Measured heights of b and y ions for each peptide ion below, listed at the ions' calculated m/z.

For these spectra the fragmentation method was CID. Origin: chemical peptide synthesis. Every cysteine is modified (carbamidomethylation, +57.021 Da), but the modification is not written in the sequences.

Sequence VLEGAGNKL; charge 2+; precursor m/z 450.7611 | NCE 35
132.102 2 y_1
213.160 46 b_2
260.197 3 y_2
342.202 15 b_3
344.685 5 y_7++
374.240 2 y_3
385.214 16 b_8++
399.224 3 b_4
401.227 5 y_8++
431.261 21 y_4
470.261 12 b_5
502.298 6 y_5
527.282 1 b_6
559.320 36 y_6
641.325 2 b_7
688.362 100 y_7
769.420 17 b_8
801.446 5 y_8

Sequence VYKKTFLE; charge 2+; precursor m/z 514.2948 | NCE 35
148.060 3 y_1
261.145 14 y_2
263.139 18 b_2
383.229 18 y_6++
391.234 5 b_3
408.213 3 y_3
440.768 26 b_7++
464.761 77 y_7++
620.377 6 b_5
637.356 35 y_5
765.451 100 y_6
767.445 11 b_6
880.529 17 b_7
928.514 11 y_7

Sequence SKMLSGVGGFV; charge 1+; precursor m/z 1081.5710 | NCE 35
460.259 4 b_4
478.266 1 y_5
535.287 2 y_6
547.291 7 b_5
604.312 5 b_6
622.320 9 y_7
703.381 55 b_7
735.404 13 y_8
760.402 15 b_8
817.424 17 b_9
964.492 100 b_10
994.539 1 y_10

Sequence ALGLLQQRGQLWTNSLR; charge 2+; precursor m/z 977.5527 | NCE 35
288.203 3 y_2
355.234 10 b_4
375.235 7 y_3
440.772 10 b_8++
468.318 7 b_5
469.283 3 b_9++
489.278 13 y_4
537.788 3 y_9++
590.326 33 y_5
596.377 7 b_6
615.839 7 y_10++
679.868 13 y_11++
682.893 3 b_12++
724.435 10 b_7
733.417 10 b_13++
743.897 10 y_12++
776.405 57 y_6
790.439 7 b_14++
800.439 13 y_13++
856.981 10 y_14++
880.536 40 b_8
885.492 27 y_15++
889.489 40 y_7
890.497 27 b_16++
937.558 40 b_9
942.034 33 y_16++
1017.548 13 y_8
1065.616 30 b_10
1074.569 100 y_9
1178.700 50 b_11
1230.670 10 y_10
1364.780 53 b_12
1465.827 17 b_13
1579.870 13 b_14
1666.902 13 b_15
1779.986 37 b_16

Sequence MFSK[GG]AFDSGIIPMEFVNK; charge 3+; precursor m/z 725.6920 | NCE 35
261.156 1 y_2
279.116 2 b_2
360.224 2 y_3
366.148 2 b_3
432.718 33 y_7++
489.260 12 y_8++
507.293 3 y_4
543.240 2 b_9++
545.802 1 y_9++
574.313 1 y_10++
599.782 13 b_10++
608.286 2 b_4
617.829 1 y_11++
636.335 6 y_5
656.324 25 b_11++
675.342 1 y_12++
679.323 6 b_5
704.850 2 b_12++
767.376 5 y_6
770.370 2 b_13++
784.395 1 y_14++
826.392 8 b_6
834.892 1 b_14++
864.428 100 y_7
908.426 3 b_15++
941.419 3 b_7
948.980 11 y_16++
957.960 4 b_16++
977.512 13 y_8
1014.982 2 b_17++
1022.514 1 y_17++
1028.451 1 b_8
1085.472 2 b_9
1198.556 13 b_10
1311.640 11 b_11

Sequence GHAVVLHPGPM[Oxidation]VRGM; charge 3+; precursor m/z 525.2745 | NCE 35
195.088 12 b_2
266.125 7 b_3
353.672 13 y_6++
357.706 10 b_7++
365.193 3 b_4
382.183 1 y_7++
430.710 100 y_8++
434.743 9 b_9++
464.262 4 b_5
483.269 1 b_10++
499.239 4 y_9++
555.781 2 y_10++
556.787 3 b_11++
577.346 9 b_6
605.315 11 y_11++
606.321 1 b_12++
609.285 2 y_5
654.849 17 y_12++
690.368 82 y_13++
706.337 12 y_6
712.883 1 b_14++
714.405 30 b_7
763.359 7 y_7
860.412 18 y_8

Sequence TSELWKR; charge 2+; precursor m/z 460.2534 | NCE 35
175.119 23 y_1
189.087 20 b_2
301.692 6 y_4++
303.214 27 y_2
318.130 26 b_3
366.214 57 y_5++
409.730 97 y_6++
431.214 15 b_4
489.293 98 y_3
602.377 100 y_4
617.293 9 b_5
731.420 82 y_5
745.388 1 b_6
818.452 11 y_6

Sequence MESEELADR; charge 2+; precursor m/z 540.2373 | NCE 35
175.119 3 y_1
261.090 33 b_2
290.146 7 y_2
348.122 4 b_3
361.183 16 y_3
410.196 2 y_7++
474.267 15 y_4
477.165 5 b_4
603.310 14 y_5
606.208 4 b_5
719.292 5 b_6
732.352 10 y_6
790.329 4 b_7
819.384 100 y_7
905.356 3 b_8
948.427 11 y_8

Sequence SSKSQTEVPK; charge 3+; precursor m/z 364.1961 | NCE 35
147.113 21 y_1
175.071 14 b_2
244.166 36 y_2
287.166 29 y_5++
310.156 21 b_6++
343.234 100 y_3
374.677 29 b_7++
424.211 14 b_8++
458.759 93 y_8++
472.277 71 y_4
472.738 21 b_9++
502.275 50 y_9++
518.257 14 b_5
573.324 14 y_5